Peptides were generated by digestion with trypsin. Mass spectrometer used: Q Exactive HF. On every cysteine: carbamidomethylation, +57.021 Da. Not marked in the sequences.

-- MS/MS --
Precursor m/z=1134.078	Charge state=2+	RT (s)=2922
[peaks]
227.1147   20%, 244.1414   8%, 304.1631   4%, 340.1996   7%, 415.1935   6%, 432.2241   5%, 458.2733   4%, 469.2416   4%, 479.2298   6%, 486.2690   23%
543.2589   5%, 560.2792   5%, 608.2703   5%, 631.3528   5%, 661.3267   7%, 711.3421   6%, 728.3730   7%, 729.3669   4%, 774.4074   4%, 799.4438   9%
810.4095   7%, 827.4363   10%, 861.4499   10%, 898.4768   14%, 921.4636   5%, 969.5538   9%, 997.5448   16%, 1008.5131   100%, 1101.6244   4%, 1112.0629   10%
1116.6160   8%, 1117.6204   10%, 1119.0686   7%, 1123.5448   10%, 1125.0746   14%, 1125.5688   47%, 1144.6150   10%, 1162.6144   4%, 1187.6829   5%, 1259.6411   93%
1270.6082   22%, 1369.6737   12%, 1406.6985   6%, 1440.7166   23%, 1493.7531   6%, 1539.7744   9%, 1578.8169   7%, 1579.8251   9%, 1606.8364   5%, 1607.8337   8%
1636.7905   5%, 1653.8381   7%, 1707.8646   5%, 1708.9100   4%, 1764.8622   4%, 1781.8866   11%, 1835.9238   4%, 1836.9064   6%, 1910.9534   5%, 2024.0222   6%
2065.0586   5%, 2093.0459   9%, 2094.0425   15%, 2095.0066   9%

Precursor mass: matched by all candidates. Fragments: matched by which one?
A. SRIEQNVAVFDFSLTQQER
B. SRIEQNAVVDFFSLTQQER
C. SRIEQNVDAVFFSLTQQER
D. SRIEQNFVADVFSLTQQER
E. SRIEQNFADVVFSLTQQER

A (SRIEQNVAVFDFSLTQQER). Looking at matched b and y ions, we get 30 for A, 26 for B, 24 for C, 22 for D and 22 for E.

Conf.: very high
Peak labels: y2 304.16 | y3 432.22 | y4 560.28 | y5 661.33 | y6 774.41 | y7 861.45 | y8 1008.51 | y9 1123.54 | y10 1270.61 | y11 1369.67 | y12 1440.72 | y13 1539.77 | y14 1653.84 | y15 1781.89 | y16 1910.95 | y17 2024.02 | b2 244.14 | b4 486.27 | b6 728.37 | b7 827.44 | b8 898.48 | b9 997.54 | b10 1144.62 | b11 1259.64 | b12 1406.70 | b13 1493.75 | b14 1606.84 | b15 1707.86 | b16 1835.92 | b18 2093.05 | y3-NH3 415.19 | y4-NH3 543.26 | y14-NH3 1636.79 | y15-NH3 1764.86 | b2-NH3 227.11 | b3-NH3 340.20 | b4-NH3 469.24 | b6-NH3 711.34 | b7-NH3 810.41 | a4 458.27 | a7 799.44 | a9 969.55 | a10 1116.62 | precursor-H2O^2+ 1125.07 | precursor-NH3^2+ 1125.57 | a10 iso1 1117.62 | b14 iso1 1607.83 | b18 iso1 2094.04